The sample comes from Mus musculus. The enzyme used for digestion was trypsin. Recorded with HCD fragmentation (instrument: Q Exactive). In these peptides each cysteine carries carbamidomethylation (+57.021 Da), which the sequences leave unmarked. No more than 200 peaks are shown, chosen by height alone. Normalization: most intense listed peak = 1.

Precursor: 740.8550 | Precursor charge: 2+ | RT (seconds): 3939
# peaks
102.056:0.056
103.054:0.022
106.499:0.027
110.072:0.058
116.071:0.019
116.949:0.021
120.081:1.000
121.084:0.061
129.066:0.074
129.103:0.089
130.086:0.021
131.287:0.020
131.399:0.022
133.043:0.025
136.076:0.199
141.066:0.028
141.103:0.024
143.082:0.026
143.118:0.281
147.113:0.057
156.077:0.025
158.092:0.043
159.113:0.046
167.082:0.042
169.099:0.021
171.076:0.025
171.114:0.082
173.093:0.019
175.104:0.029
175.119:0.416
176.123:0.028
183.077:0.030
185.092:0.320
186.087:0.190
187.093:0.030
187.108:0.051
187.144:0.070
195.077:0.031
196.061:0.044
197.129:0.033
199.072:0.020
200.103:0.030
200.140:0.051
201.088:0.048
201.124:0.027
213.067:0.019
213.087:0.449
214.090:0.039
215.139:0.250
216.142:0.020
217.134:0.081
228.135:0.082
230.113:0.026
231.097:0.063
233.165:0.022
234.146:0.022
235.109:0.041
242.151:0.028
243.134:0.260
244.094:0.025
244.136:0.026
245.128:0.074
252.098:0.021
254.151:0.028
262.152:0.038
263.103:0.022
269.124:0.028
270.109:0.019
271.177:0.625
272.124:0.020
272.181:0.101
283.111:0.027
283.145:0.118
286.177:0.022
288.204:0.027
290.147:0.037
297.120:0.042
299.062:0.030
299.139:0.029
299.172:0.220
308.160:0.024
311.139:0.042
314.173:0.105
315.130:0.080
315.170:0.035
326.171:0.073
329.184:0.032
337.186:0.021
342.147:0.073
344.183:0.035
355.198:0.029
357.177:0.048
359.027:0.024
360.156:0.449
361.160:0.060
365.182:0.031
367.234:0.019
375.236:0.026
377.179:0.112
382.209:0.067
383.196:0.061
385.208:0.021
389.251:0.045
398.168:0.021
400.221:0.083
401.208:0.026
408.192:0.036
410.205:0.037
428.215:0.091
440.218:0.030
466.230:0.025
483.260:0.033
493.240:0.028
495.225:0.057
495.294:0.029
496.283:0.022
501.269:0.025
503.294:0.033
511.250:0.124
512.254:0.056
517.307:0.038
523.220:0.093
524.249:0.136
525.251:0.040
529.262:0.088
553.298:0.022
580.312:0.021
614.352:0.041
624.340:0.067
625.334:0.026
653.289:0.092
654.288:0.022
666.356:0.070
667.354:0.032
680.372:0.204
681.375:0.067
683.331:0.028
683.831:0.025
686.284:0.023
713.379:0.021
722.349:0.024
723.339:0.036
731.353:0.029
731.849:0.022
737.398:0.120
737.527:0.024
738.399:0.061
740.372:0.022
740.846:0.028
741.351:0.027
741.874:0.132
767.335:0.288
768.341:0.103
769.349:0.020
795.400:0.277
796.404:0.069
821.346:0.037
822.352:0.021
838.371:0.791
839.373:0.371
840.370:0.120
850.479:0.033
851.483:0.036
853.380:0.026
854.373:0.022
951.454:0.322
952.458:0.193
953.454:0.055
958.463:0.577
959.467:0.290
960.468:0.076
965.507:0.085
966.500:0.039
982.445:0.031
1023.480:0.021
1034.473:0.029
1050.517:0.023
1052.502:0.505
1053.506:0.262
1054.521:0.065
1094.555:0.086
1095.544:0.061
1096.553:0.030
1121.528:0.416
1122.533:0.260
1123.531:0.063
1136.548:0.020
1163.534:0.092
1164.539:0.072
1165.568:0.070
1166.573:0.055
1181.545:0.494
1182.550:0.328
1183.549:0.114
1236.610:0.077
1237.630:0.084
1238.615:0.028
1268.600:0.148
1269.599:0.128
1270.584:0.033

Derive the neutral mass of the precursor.
1479.695 Da. Working: subtract the proton mass 1.00728 from the m/z, then multiply by 2.

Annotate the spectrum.
mz,ion
175.119,y1 +R
288.204,y2 +L
389.251,y3 +T
517.307,y4 +Q
680.372,y5 +Y
795.400,y6 +D
958.463,y7 +Y
1121.528,y8 +Y
1268.600,y9 +F
683.331,y10^2 +P
213.087,b2 +DP
360.156,b3 +F
523.220,b4 +Y
686.284,b5 +Y
158.092,y1-17
271.177,y2-17
195.077,b2-18
342.147,b3-18
185.092,a2
495.225,a4
740.846,prec^2
187.144,internal TL-28
197.129,internal TL-18
215.139,internal TL
217.134,internal PF-28
230.113,internal QT
245.128,internal PF
283.145,internal FY-28
311.139,internal FY
408.192,internal PFY
120.081,immonium F
136.076,immonium Y
121.084,immonium F isotope
176.123,y1 isotope
214.090,b2 isotope
216.142,internal TL isotope
272.181,y2-17 isotope
361.160,b3 isotope
681.375,y5 isotope
683.831,y10^2 isotope
741.351,prec^2 isotope
796.404,y6 isotope
959.467,y7 isotope
960.468,y7 2nd isotope
1122.533,y8 isotope
1123.531,y8 2nd isotope
1269.599,y9 isotope

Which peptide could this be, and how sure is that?
DPFYYDYQTLR
Est. probability: 90%

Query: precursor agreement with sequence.
A theoretical m/z of 740.8408 puts the error at +19.2 ppm.

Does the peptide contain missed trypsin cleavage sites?
It has none.

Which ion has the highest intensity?
The ion immonium F accounts for m/z 120.081: the immonium ion of phenylalanine.